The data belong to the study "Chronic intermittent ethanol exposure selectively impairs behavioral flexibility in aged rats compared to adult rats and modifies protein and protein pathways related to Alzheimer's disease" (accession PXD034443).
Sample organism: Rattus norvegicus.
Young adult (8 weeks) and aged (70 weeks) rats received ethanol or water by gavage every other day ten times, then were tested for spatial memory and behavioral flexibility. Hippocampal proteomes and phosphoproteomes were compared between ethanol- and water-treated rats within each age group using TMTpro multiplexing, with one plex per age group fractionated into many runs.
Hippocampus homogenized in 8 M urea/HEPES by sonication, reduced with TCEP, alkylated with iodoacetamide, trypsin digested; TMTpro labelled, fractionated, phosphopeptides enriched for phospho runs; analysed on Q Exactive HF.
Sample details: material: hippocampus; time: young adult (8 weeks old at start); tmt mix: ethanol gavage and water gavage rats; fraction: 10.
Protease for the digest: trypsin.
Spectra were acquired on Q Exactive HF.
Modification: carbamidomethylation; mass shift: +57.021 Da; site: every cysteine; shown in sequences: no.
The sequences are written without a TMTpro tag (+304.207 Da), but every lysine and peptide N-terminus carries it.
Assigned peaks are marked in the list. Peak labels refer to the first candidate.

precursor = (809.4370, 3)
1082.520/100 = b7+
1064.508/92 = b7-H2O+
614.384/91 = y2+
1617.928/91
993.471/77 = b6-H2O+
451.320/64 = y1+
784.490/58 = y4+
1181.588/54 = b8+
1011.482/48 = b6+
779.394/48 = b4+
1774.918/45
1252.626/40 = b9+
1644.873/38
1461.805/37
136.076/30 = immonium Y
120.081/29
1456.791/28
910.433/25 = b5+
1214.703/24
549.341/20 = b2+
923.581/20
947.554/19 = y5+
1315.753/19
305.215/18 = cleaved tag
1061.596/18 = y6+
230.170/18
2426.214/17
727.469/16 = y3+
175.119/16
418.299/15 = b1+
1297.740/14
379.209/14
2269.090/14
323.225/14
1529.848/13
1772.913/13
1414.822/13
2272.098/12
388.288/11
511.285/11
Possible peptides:
1. LMN[+0.9840]DMTAVALNYGIYK (0.95)
Modified residues: deamidation on N3 | Elemental formula: C97[13C]14H178N20[15N]4O31S2 | Monoisotopic mass: 2425.2882 Da | Precursor error: +0.4 ppm | Share of listed intensity explained: 62% | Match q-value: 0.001 | Protein's organism: Rattus norvegicus | Order not fixed by the main ion series: N3-D4